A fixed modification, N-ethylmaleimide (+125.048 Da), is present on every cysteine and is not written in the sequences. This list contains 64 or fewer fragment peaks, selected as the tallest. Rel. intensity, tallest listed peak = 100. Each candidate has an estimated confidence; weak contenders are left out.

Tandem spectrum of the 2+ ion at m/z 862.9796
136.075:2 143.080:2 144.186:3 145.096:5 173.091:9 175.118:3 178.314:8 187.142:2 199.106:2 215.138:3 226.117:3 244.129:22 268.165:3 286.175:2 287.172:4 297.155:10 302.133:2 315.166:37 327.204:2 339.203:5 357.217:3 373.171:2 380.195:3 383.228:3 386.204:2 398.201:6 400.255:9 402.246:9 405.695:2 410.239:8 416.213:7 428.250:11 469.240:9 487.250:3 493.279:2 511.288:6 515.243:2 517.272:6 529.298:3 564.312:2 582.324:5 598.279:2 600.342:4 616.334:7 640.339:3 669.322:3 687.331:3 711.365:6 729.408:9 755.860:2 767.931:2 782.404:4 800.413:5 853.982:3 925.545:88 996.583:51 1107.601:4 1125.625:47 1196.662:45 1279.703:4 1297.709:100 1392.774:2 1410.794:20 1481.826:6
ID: TAAAITAQ[Deamidated]APVLVDNLR
Probability correct: 99%
Molecular formula: C75H129N21O25; Theoretical neutral mass: 1723.9468 Da; Error: -1.3 ppm; Intensity explained: 84%; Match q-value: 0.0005; Residues whose order the peaks leave open: T1-A2, P10-V13, N15-L16
Matched peaks:
143.08,int(AA)
145.10,a2
173.09,b2
175.12,y1
187.14,int(IT-CO)
215.14,int(IT)
226.12,b3-H2O
244.13,b3
268.17,int(APV)
286.18,int(AIT)
287.17,a4
297.16,b4-H2O
302.13,int(TAQ[Deamidated])
315.17,b4
327.20,int(AAAI)
373.17,int(TAQ[Deamidated]A)
400.26,a5
402.25,y3
410.24,b5-H2O
428.25,b5
511.29,b6-H2O
517.27,y4
529.30,b6
582.32,b7-H2O
711.37,b8-H2O
767.93,y15-H2O++
782.40,b9-H2O
800.41,b9
853.98,p-H2O++
925.55,y8
996.58,y9
1125.63,y10
1196.66,y11
1279.70,y12-H2O
1297.71,y12
1392.77,y13-H2O
1410.79,y13
1481.83,y14

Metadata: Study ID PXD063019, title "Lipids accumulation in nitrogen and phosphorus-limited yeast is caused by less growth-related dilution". The study's record names Yarrowia lipolytica and Rhodotorula toruloides. The sample: strain: IFO0880; material: cells; method: label-free data-dependent acquisition, Orbitrap Fusion Lumos. Enzyme used for proteolysis: trypsin. Fragmentation used: HCD.